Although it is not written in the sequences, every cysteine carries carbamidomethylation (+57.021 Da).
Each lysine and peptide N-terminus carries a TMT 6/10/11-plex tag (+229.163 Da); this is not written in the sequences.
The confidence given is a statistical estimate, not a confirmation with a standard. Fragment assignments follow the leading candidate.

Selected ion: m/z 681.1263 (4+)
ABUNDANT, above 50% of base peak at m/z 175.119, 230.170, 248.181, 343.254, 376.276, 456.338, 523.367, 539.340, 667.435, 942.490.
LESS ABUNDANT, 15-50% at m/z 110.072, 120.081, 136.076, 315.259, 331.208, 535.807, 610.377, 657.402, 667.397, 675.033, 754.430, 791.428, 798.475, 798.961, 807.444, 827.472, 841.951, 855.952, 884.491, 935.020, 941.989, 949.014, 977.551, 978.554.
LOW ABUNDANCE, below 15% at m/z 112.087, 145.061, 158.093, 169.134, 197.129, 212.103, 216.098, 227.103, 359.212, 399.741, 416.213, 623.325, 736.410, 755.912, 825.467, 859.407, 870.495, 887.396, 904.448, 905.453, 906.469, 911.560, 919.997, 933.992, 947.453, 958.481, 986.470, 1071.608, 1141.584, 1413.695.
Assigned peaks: 376.276 y1, 539.340 y2, 610.377 y3, 667.397 y4, 754.430 y5, 825.467 y6, 343.254 b1, 456.338 b2, 667.435 b4, 798.475 b5, 911.560 b6, 657.402 b9²⁺, 798.961 b12²⁺, 827.472 b13²⁺, 884.491 b14²⁺, 949.014 b15²⁺, 315.259 a1, 145.061 int(SG), 212.103 int(PN), 216.098 int(ASG), 112.087 imm. R-NH3, 120.081 imm. F, 136.076 imm. Y, 230.170 cleaved tag
Suggested sequence: IIPNMLVFRPADGNEASGAYK, confident, 99%
PTMs: only the fixed ones; Calculated mass: 2720.4726 Da; Intensity explained: 54%; Bond coverage: 15 of 20; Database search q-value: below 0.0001; Protein match: Transketolase (Synpcc7942_0538, Q31QU9); Species: Synechococcus elongatus

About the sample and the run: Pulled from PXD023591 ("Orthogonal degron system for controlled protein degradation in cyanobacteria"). The sample originates from Synechococcus elongatus PCC 7942 = FACHB-805. Experimental condition: strain: PCC 7942; method: TMT labelling, nanoLC-MS/MS Q Exactive HF-X, HCD DDA; mixed conditions: uninduced, 2 h induced, 4 h induced degron system (3 replicates each). Digest: trypsin.